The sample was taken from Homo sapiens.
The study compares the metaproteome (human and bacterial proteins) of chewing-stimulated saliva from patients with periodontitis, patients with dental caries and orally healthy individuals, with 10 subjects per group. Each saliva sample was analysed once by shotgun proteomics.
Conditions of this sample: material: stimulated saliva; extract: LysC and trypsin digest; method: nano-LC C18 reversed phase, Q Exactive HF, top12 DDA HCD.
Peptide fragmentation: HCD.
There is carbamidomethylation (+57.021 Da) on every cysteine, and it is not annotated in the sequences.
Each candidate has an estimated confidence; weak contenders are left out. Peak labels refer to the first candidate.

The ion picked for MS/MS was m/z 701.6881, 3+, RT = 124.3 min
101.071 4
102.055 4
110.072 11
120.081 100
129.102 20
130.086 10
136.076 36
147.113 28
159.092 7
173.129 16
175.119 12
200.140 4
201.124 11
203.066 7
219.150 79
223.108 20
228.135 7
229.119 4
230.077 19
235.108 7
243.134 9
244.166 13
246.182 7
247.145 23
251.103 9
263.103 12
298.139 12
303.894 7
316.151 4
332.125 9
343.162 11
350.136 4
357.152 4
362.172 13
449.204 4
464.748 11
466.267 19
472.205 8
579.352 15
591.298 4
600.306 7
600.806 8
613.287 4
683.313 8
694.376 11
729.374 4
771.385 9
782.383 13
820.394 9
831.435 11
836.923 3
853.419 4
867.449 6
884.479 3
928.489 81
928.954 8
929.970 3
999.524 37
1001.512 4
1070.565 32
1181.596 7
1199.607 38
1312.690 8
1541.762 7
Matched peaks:
| m/z | ion |
|---|---|
| 102.06 | E immonium |
| 110.07 | H immonium |
| 120.08 | F immonium |
| 129.10 | y1-18 |
| 130.09 | y1-17 |
| 136.08 | Y immonium |
| 147.11 | y1 |
| 173.13 | internal SI-28 |
| 200.14 | internal NL-28 |
| 201.12 | internal SI |
| 203.07 | internal DS |
| 219.15 | a2 |
| 228.14 | internal NL |
| 229.12 | internal ID |
| 230.08 | internal DN |
| 235.11 | internal FD-28 |
| 243.13 | internal LE |
| 246.18 | y2 |
| 247.15 | b2 |
| 263.10 | internal FD |
| 298.14 | internal DSI-18 |
| 316.15 | internal DSI |
| 332.13 | internal FDS-18 |
| 343.16 | internal IDN |
| 350.14 | internal FDS |
| 362.17 | b3 |
| 449.20 | b4 |
| 464.75 | y8^2+ |
| 466.27 | y4 |
| 472.21 | internal DNLE |
| 579.35 | y5 |
| 591.30 | y11-18^2+ |
| 600.31 | y11^2+ |
| 600.81 | y11^2+ isotope |
| 683.31 | internal PHDIGY |
| 694.38 | y6 |
| 771.39 | y14^2+ |
| 831.44 | y7 |
| 928.49 | y8 |
| 928.95 | y17^2+ |
| 999.52 | y9 |
| 1070.57 | y10 |
| 1181.60 | y11-18 |
| 1199.61 | y11 |
| 1312.69 | y12 |
| 1541.76 | y14 |
Likeliest peptide: VFDSIDNLEAAPHDIGYVK 99%
Formula: C95H143N23O31
Share of listed intensity explained: 86%
Protein: N-acetyl-D-glucosamine kinase (NAGK, Q9UJ70)
Location: 167-185
Neutral mass: 2102.042 Da